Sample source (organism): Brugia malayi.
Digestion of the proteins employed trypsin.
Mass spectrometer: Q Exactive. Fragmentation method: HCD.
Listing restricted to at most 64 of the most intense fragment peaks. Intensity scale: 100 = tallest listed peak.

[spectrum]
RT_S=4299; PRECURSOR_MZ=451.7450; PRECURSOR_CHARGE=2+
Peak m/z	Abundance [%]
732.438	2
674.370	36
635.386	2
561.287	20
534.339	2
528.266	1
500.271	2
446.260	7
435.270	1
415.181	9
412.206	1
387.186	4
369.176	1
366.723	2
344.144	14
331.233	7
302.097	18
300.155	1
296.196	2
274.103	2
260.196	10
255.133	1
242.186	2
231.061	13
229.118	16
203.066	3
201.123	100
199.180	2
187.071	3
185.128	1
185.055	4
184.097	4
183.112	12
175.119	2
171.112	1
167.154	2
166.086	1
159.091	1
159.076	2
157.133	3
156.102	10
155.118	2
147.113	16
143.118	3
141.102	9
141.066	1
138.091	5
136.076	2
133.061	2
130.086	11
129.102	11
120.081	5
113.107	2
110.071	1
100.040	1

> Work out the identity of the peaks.
147.113,y1 +K
260.196,y2 +L
331.233,y3 +A
446.260,y4 +D
561.287,y5 +D
674.370,y6 +I
229.118,b2 +DL
129.102,y1-H2O
130.086,y1-NH3
242.186,y2-H2O
201.123,a2
157.133,AL-CO internal
159.076,DA-CO internal
185.128,AL internal
187.071,DA internal
203.066,DD-CO internal
231.061,DD internal
300.155,DAL internal
302.097,DDA internal
344.144,IDD internal
415.181,IDDA internal

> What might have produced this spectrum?
DLIDDALK
Confidence: 99%

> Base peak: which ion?
At m/z 201.123: a2, corresponding to the first 2 residues (DL), charge 1+, minus CO.